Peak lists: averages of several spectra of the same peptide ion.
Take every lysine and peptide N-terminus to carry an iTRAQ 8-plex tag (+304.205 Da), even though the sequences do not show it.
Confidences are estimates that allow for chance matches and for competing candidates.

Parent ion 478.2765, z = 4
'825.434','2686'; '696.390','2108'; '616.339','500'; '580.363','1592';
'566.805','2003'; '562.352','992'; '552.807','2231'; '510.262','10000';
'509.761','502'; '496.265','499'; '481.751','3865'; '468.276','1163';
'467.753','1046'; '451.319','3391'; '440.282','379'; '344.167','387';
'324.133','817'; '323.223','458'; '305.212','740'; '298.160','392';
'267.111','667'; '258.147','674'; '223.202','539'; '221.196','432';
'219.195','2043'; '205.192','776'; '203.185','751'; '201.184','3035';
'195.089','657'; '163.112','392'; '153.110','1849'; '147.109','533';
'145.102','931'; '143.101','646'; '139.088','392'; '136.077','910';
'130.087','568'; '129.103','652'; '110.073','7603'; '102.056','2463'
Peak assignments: 451.319 y1+ +K, 580.363 y2+ +E, 468.276 b1+ +Y, 696.390 b3+ +LD, 825.434 b4+ +E, 481.751 b5++ +H, 510.262 b6++ +G, 566.805 b7++ +I, 616.339 b8++ +V, 562.352 y2-H2O+, 440.282 a1+, 195.089 internal HG, 267.111 internal EH, 324.133 internal EHG, 102.056 imm. E, 110.073 imm. H, 136.077 imm. Y, 305.212 intact tag
Likeliest peptide: YLDEHGIVVEK (99%)
Modifications: only the fixed ones | Molecular formula: C73[13C]14H140N20[15N]2O25 | Protein match: Inducible lysine decarboxylase (cadA, P0A9H3) | Protein positions: 517-527 | Order taken from the database: L2-D3

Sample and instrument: The sample is from Escherichia coli. Which fragmentation method? HCD.